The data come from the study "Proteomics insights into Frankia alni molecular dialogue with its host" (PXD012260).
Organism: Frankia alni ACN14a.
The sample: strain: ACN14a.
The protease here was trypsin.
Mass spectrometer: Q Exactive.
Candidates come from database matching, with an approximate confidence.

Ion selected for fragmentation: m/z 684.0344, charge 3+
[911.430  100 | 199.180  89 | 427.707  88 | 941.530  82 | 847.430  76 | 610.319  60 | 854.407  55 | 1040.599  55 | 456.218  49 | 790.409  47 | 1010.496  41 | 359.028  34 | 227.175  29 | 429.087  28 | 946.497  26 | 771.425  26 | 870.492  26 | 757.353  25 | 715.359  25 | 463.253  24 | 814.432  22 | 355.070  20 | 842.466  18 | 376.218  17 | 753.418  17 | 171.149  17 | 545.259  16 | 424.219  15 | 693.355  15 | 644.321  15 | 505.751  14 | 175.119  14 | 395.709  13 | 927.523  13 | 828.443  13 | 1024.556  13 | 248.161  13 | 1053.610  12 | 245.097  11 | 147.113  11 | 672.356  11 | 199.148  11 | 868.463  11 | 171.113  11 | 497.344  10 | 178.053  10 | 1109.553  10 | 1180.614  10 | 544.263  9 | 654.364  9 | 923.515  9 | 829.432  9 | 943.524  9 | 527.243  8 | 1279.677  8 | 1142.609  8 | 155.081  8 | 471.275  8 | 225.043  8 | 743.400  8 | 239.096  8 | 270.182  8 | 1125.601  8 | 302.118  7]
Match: LIDDSKVVAVVGPM(ox)FSGATK
Probability: 99%
Formula: C91H152N22O29S
Calculated monoisotopic mass: 2049.0816 Da
Intensity explained: 74%
Backbone bonds with an ion: 15 of 19
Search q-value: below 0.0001
From protein: Branched-chain amino acid ABC transporter (FRAAL0725, Q0RSR2)
Residues: 83-102
Taxon: Frankia alni
Stretches of unproven order: D3-S5, G17-A18
Ion assignments:
147.11 y(1)
155.08 internal GP
171.11 internal VA
199.18 a(2)
227.18 b(2)
245.10 internal PM(ox)
248.16 y(2)
270.18 internal VVA
302.12 internal GPM(ox)
376.22 y(4)
395.71 y(8)-CH4SO^2
424.22 y(9)-CH4SO^2
427.71 y(8)^2
456.22 y(9)^2
463.25 y(5)
505.75 y(10)^2
544.26 b(5)
610.32 y(6)
672.36 b(6)
693.36 y(7)-CH4SO
753.42 b(7)-H2O
757.35 y(7)
771.43 b(7)
790.41 y(8)-CH4SO
829.43 b(16)-NH3^2
847.43 y(9)-CH4SO
854.41 y(8)
870.49 b(8)
911.43 y(9)
923.52 b(9)-H2O
941.53 b(9)
946.50 y(10)-CH4SO
1010.50 y(10)
1040.60 b(10)
1180.61 y(12)
1279.68 y(13)